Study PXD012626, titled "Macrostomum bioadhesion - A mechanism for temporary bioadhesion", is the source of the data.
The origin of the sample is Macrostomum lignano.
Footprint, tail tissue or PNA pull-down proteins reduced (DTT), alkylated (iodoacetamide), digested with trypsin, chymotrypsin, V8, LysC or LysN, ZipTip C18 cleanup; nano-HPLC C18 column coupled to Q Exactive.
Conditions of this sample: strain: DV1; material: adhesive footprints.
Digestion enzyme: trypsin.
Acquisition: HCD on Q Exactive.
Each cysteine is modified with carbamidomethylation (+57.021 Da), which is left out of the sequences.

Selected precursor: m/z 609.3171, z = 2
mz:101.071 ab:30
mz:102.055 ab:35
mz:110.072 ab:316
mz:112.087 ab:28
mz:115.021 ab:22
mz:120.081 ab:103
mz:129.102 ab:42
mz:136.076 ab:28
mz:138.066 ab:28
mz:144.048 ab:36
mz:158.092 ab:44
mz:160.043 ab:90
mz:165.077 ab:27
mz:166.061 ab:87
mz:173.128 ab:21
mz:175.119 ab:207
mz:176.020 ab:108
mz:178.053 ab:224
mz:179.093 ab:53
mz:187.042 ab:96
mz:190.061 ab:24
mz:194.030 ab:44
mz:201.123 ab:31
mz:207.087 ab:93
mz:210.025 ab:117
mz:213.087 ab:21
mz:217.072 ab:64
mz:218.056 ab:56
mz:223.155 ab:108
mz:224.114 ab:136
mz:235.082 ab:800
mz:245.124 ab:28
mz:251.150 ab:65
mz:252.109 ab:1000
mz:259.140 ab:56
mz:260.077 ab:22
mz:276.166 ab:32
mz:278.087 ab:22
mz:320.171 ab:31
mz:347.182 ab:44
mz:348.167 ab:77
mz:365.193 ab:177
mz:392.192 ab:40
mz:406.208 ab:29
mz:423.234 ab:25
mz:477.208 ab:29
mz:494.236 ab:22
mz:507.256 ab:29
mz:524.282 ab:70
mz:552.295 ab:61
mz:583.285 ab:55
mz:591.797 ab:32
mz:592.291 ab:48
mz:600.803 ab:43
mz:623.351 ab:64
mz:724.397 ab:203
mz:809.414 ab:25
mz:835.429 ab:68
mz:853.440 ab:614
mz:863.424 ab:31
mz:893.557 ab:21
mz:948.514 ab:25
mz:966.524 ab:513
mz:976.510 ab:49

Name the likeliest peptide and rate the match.
NHIETVTFTR (near certain)

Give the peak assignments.
Imm-E = 102.055; Imm-H = 110.072; Imm-R-17 = 112.087; Imm-F = 120.081; y1-17 = 158.092; internal TV-28 = 173.128; y1 = 175.119; internal TV = 201.123; internal HI-28 = 223.155; a2 = 224.114; b2-17 = 235.082; internal HI = 251.150; b2 = 252.109; y2-17 = 259.140; y2 = 276.166; b3-18 = 347.182; b3-17 = 348.167; b3 = 365.193; y3-17 = 406.208; y3 = 423.234; b4-17 = 477.208; b4 = 494.236; y4-17 = 507.256; y4 = 524.282; y9^2 = 552.295; parent-17^2 = 600.803; y5 = 623.351; y6 = 724.397; y7-18 = 835.429; y7 = 853.440; y8-18 = 948.514; y8 = 966.524

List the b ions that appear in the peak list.
b2, b3 and b4.